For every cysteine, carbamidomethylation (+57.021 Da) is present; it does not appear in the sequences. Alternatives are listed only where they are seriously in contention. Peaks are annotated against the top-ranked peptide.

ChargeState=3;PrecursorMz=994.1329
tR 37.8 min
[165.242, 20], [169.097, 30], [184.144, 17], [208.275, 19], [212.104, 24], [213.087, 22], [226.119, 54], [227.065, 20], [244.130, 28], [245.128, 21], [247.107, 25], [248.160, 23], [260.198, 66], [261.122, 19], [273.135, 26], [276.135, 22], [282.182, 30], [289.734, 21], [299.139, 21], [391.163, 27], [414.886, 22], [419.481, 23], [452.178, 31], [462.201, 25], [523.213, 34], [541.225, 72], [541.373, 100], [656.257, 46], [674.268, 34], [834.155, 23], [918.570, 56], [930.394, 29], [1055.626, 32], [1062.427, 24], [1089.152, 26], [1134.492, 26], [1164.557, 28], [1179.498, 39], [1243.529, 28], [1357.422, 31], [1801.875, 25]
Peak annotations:
* 227.065 = b(2)-H2O
* 260.198 = y(2)
* 282.182 = int(PAL)
* 391.163 = int(DFQ)
* 462.201 = int(ADFQ)
* 541.225 = b(5)-H2O
* 541.373 = y(5)
* 656.257 = b(6)-H2O
* 674.268 = b(6)
* 918.570 = y(8)
* 1055.626 = y(9)
* 1062.427 = b(9)-H2O
* 1179.498 = b(10)
First choice: EDDKADFQMVETGTDNEHYITPALLK, probability 60%

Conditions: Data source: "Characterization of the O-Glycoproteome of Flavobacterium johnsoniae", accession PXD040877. Source organism: Flavobacterium johnsoniae UW101. Recorded for this sample: strain: UW101; extract: SDS-PAGE gel bands, trypsin digest. Proteins were cut into peptides with trypsin. Spectrometer: Orbitrap Fusion Lumos.